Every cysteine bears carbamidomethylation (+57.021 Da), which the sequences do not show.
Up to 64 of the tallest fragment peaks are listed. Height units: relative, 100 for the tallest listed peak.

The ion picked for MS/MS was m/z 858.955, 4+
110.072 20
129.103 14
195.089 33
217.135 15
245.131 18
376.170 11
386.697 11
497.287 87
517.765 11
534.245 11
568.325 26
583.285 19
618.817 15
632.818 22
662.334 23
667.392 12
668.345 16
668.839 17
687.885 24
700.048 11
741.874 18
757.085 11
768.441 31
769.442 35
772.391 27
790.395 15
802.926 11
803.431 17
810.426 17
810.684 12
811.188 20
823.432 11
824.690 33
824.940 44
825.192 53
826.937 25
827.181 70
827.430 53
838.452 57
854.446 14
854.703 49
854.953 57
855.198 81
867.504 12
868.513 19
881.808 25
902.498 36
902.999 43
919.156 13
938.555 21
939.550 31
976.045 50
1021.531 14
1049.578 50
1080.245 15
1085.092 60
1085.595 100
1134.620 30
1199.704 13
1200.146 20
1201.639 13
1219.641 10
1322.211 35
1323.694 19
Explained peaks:
ion	m/z
y12²⁺	687.885
y14²⁺ +TE	802.926
y15²⁺ +A	838.452
y16²⁺ +K	902.498
y17²⁺ +F	976.045
y18²⁺ +F	1049.578
y18³⁺	700.048
y19²⁺ +A	1085.092
y20²⁺ +V	1134.620
y21²⁺ +M	1200.146
y23²⁺ +PF	1322.211
y23³⁺	881.808
y28³⁺	1080.245
y29⁴⁺ +G	824.690
b2 +HG	195.089
b5 +PQN	534.245
b6 +K	662.334
b7 +Q	790.395
b9²⁺ +PF	517.765
b10²⁺ +M	583.285
b11²⁺ +V	632.818
b12²⁺ +A	668.345
b13²⁺ +F	741.874
y1-H2O	129.103
b7-H2O	772.391
b7-H2O²⁺	386.697
precursor-H2O⁴⁺	854.446
precursor-NH3⁴⁺	854.703
internal PFM	376.170
imm(H)	110.072
y14²⁺+i	803.431
y29⁴⁺+i	824.940
y29⁴⁺+2i	825.192
precursor-NH3⁴⁺+i	854.953
precursor-NH3⁴⁺+2i	855.198
y16²⁺+i	902.999
y19²⁺+i	1085.595
Interpretation: HGPQNKQPFMVAFFKATEVHFRSIRSTGSK (strong)
Formula: C155H238N46O41S
Source protein: Bone morphogenetic protein 7 (BMP7, P18075)
Location: 268-297
Protein's organism: Homo sapiens

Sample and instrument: The sample derives from Homo sapiens. Peptides were produced with trypsin as the protease. The peptide ions were fragmented by HCD.